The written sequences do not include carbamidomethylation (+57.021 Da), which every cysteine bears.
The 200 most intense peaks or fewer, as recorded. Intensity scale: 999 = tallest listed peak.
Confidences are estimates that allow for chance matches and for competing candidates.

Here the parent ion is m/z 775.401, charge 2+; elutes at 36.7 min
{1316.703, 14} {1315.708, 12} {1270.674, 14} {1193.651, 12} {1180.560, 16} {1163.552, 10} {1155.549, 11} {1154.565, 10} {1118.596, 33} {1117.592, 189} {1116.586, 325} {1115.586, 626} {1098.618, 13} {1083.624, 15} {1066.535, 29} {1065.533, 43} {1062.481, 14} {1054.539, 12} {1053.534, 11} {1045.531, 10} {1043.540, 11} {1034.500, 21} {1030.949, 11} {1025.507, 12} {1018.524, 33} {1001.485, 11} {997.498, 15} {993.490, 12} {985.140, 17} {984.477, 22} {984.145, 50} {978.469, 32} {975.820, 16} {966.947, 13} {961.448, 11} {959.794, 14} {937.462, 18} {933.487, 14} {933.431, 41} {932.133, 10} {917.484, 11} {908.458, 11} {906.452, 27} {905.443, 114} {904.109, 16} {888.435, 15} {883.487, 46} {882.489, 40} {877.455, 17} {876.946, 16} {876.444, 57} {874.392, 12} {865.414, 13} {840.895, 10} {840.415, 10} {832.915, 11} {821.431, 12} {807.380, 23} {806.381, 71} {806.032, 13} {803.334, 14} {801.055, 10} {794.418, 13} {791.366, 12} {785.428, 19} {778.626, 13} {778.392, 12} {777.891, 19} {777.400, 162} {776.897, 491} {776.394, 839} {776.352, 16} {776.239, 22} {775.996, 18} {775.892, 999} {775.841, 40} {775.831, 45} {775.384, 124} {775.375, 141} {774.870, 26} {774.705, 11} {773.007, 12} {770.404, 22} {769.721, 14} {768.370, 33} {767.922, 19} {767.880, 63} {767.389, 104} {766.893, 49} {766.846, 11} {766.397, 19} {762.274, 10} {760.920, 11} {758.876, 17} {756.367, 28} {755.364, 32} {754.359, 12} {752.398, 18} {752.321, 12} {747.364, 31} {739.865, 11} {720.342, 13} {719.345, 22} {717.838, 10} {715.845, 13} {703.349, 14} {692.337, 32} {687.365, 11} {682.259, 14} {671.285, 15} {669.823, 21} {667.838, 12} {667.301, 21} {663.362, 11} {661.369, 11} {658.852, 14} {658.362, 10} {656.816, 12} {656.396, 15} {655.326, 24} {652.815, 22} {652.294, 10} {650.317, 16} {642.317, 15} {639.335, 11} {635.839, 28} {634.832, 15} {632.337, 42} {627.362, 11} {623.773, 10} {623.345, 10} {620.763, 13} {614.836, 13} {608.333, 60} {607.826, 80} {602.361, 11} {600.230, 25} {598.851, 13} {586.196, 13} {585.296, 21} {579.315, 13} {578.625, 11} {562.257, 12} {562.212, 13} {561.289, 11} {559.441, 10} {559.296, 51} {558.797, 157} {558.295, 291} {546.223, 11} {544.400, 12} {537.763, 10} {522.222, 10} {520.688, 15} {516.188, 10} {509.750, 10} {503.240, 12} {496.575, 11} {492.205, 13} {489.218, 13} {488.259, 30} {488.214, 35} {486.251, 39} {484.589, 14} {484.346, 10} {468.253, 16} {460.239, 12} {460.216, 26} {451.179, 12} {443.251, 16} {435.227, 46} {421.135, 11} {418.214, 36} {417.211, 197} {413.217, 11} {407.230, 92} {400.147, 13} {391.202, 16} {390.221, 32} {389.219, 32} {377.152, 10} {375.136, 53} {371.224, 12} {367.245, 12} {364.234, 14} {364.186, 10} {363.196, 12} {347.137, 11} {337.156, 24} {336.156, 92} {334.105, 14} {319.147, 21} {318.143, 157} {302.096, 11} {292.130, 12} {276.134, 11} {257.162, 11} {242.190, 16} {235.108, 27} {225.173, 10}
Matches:
1) YATVPIVNMESAVR (0.99)
Calculated monoisotopic mass: 1548.7970 Da; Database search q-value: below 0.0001
Ion assignments: y5 at 561.289; y6 at 692.337; y7 at 806.381; y8 at 905.443; y9 at 1018.524; y10 at 1115.586; y10^2+ at 558.295; y11^2+ at 607.826; y12 at 1315.708; y12^2+ at 658.362; b2 at 235.108; b3 at 336.156; b4 at 435.227; y2-NH3 at 257.162; y8-NH3 at 888.435; b3-H2O at 318.143; b4-H2O at 417.211; a4 at 407.230; prec-H2O^2+ at 766.397; prec-NH3^2+ at 766.893; b3-H2O M+1 at 319.147; b3 M+1 at 337.156; b4-H2O M+1 at 418.214; y10^2+ M+1 at 558.797; y10^2+ M+2 at 559.296; y11^2+ M+1 at 608.333; y7 M+1 at 807.380; y8 M+1 at 906.452; y10 M+1 at 1116.586; y10 M+2 at 1117.592; y10 M+3 at 1118.596; y12 M+1 at 1316.703

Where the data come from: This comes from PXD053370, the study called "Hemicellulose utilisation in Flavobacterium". The sample was taken from Flavobacterium sp. F52. Recorded for this sample: strain: DSM2064 (UW101); material: whole cells; medium: minimal A medium with xyloglucan. The digestion used trypsin. The data come from Orbitrap Fusion.